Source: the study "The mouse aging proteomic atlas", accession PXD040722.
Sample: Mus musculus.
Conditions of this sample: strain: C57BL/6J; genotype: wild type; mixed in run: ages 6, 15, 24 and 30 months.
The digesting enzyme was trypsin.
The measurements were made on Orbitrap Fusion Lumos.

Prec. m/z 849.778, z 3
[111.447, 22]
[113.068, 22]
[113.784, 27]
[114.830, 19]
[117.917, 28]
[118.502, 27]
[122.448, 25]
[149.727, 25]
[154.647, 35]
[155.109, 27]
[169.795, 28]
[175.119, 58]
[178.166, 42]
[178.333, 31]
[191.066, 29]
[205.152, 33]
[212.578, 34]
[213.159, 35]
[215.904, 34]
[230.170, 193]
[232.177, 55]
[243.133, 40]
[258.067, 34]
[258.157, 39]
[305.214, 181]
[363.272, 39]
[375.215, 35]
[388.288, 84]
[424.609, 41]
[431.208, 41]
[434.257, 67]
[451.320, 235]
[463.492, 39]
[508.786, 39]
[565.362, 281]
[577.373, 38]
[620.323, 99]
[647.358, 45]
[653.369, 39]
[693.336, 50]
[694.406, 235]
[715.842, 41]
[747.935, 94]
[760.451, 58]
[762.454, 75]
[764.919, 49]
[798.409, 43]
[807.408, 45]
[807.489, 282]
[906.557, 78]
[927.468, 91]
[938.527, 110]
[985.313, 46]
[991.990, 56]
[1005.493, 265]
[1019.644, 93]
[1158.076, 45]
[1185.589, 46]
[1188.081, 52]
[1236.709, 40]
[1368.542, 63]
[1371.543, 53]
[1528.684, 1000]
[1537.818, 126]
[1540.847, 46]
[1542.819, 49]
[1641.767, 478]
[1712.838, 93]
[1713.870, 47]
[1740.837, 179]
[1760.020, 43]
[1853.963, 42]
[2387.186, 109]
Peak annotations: 213.159 is internal-LV, 243.133 is internal-LE, 305.214 is whole tag, 434.257 is b1, 451.320 is y1, 565.362 is y2, 620.323 is b3, 694.406 is y3, 807.489 is y4, 906.557 is y5, 927.468 is b14++, 991.990 is b15++, 1005.493 is b6, 1019.644 is y6, 1528.684 is b11, 1641.767 is b12, 1712.838 is a13, 1740.837 is b13
Candidate peptides:
1. [+304.2071]-EADRNDSGTYDLVLENK[+304.2071] 0.99
Modifications: a TMTpro tag on the N-terminus and a TMTpro tag on K17; Formula: C96[13C]14H177N25[15N]4O39; Theoretical neutral mass: 2546.3110 Da; Matched intensity: 59%; Cleavages seen: 9 of 16; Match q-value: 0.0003; Organism: Mus musculus; Observed mass: 2546.312 Da; Residues whose order the peaks leave open: A2-D3, R4-D6, S7-D11